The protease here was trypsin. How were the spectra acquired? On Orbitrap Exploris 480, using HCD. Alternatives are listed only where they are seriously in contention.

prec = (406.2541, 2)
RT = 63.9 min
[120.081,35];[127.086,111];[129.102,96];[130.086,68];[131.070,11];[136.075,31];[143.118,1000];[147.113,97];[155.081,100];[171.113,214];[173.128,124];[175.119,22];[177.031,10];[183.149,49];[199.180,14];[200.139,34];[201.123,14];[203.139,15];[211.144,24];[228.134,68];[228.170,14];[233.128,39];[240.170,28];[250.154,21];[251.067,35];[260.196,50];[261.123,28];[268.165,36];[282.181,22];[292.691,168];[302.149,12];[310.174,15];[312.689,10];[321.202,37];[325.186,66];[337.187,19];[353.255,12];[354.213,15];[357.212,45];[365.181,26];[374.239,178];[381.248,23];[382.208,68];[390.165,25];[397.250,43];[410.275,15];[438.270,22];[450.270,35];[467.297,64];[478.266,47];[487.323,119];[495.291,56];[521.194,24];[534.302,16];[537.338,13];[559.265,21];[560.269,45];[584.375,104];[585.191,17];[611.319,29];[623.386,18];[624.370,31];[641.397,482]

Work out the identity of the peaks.
147.113: y1 +K
260.196: y2 +L
374.239: y3 +N
487.323: y4 +I
584.375: y5 +P
292.691: y5²⁺
641.397: y6 +G
321.202: y6²⁺
171.113: b2 +GL
228.134: b3 +G
325.186: b4 +P
438.270: b5 +I
129.102: y1-H2O
130.086: y1-NH3
357.212: y3-NH3
624.370: y6-NH3
312.689: y6-NH3²⁺
534.302: b6-H2O
143.118: a2
200.139: a3
410.275: a5
397.250: p-H2O²⁺
127.086: internal GP-CO
155.081: internal GP
183.149: internal PI-CO
211.144: internal PI
268.165: internal LGP
381.248: internal LGPI
382.208: internal GPIN

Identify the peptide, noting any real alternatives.
1. GLGPINLK [99%]

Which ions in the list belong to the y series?
y1, y2, y3, y4, y5 and y6.

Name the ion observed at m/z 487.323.
The signal at m/z 487.323 corresponds to y4, namely the last 4 residues (INLK), charge 1+.

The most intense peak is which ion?
Peak at m/z 143.118, assigned a2: the first 2 residues (GL), charge 1+, minus CO.

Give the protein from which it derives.
Exocyst complex component SEC5 (Mp_4g01630, A0AAF6B586), residues 171 to 178; it is shared, with other genes numbering 1.